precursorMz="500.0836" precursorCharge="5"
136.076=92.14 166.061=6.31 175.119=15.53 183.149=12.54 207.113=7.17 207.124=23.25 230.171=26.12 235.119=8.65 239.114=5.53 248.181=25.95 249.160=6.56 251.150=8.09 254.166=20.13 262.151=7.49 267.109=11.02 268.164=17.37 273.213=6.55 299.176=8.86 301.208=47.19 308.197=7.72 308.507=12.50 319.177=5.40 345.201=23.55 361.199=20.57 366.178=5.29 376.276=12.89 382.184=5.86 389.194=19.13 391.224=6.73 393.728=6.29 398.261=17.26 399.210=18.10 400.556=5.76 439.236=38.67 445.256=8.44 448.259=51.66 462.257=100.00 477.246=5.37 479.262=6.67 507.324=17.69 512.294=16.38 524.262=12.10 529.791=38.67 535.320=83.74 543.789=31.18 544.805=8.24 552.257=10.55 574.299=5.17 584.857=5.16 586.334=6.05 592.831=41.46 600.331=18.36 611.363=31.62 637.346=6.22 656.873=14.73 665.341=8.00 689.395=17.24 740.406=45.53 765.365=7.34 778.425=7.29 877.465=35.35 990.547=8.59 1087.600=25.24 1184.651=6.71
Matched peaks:
175.12 y1
262.15 y2
399.21 y3
512.29 y4
611.36 y5
740.41 y6
877.47 y7
439.24 y7++
990.55 y8
1087.60 y9
1184.65 y10
592.83 y10++
301.21 b1
398.26 b2
535.32 b3
268.16 b3++
689.40 b5
345.20 b5++
393.73 b6++
462.26 b7++
308.51 b7+++
543.79 b8++
600.33 b9++
400.56 b9+++
656.87 b10++
586.33 b14+++
382.18 y3-NH3
273.21 a1
507.32 a3
207.12 PH-CO internal
235.12 PH internal
239.11 HE-CO internal
251.15 IH internal
267.11 HE internal
308.20 LPP internal
366.18 HEV internal
389.19 PHPG internal
445.26 PPIH internal
477.25 PIHE internal
479.26 IHEV internal
552.26 PGPHY internal
574.30 PPIHE internal
665.34 PGPHYL internal
136.08 immonium Y
230.17 tag ion
Suggested sequence: [TMT6plex]-APHPGPHYLLPPIHEVIHSR, 99%
Mods: a TMT 6/10/11-plex tag on the N-terminus
Chemical formula: C114[13C]4H179N32[15N]O27
Explained intensity: 78%
Backbone bonds with an ion: 18 of 19
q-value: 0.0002
Species: Mus musculus
Observed mass: 2495.382 Da

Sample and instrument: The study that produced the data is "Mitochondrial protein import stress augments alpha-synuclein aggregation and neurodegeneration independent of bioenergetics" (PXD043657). Sample origin: Mus musculus. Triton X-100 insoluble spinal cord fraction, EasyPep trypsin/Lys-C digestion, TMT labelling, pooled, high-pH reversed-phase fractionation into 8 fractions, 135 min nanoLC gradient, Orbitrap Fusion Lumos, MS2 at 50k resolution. The sample: material: spinal cord, Triton X-100 insoluble fraction; extract: 0.5% Triton X-100 insoluble fraction. Peptides were generated by digestion with trypsin. MS used: Orbitrap Fusion Lumos.